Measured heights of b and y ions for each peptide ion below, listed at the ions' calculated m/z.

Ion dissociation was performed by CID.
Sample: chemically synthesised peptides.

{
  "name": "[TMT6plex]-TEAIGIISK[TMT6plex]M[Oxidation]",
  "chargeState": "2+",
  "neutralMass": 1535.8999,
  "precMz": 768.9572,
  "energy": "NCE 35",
  "mass": [331.218,460.260,503.812,523.311,531.298,610.343,644.382,686.434,701.403,723.427,814.487,836.511,893.533,927.571,1006.617,1014.603,1077.654,1206.697],
  "h": [7,30,4,6,39,20,56,100,23,28,43,7,44,38,16,13,19,8],
  "annotation": ["b1","b2","y7++","y2","b3","y3","b4","b9++","b5","y4","b6","y5","y6","b7","y7","b8","y8","y9"]
}

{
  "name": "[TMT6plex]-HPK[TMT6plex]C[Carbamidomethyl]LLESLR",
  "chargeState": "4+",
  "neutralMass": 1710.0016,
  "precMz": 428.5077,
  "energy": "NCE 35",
  "mass": [175.119,184.118,232.645,274.518,288.203,309.184,327.862,365.727,367.229,375.235,403.251,411.274,416.583,445.742,446.265,448.934,475.276,491.289,504.278,512.971,547.831,604.373,617.362,624.371,672.897,712.410,730.446,890.476],
  "h": [5,3,1,16,2,5,67,100,40,20,52,28,3,7,25,54,6,18,64,2,25,7,40,3,8,1,6,4],
  "annotation": ["y1","b1++","b2++","b3+++","y2","y5++","b4+++","y6++","b1","y3","b6+++","b3++","y8+++","y7++","b7+++","y9+++","b8+++","b4++","y4","b9+++","b5++","b6++","y5","y8++","y9++","b8++","y6","y7"]
}

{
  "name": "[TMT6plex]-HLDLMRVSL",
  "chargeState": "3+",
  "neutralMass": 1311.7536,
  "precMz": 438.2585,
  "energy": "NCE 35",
  "mass": [132.102,219.134,240.660,298.174,354.716,359.718,367.229,417.231,420.236,474.303,480.313,498.287,547.821,591.337,595.340,605.344,708.424,718.428,833.455],
  "h": [1,4,2,46,10,5,23,2,100,10,4,5,9,22,11,23,2,21,8],
  "annotation": ["y1","y2","b2++","b3++","b4++","y6++","b1","y7++","b5++","y4","b2","b6++","b7++","b8++","b3","y5","b4","y6","y7"]
}

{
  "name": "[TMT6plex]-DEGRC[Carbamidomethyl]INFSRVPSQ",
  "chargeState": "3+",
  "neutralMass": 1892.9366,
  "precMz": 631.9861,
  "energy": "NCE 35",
  "mass": [234.108,331.161,344.185,345.197,410.719,424.200,430.230,474.240,480.742,524.283,531.261,537.764,586.331,604.298,611.298,654.814,673.363,682.349,687.362,710.859,732.864,775.381,820.431,830.925,847.393,874.441,934.474,1047.558,1074.520,1207.589],
  "h": [6,18,15,46,4,11,4,34,5,3,9,24,6,5,24,6,20,3,3,100,15,68,18,10,1,6,23,8,3,9],
  "annotation": ["y2","y3","b4++","b1","y7++","b5++","y4","b2","b6++","y9++","b3","b7++","y5","y10++","b8++","b9++","y6","y11++","b4","y12++","b10++","y13++","y7","b12++","b5","b13++","y8","y9","b7","y10"]
}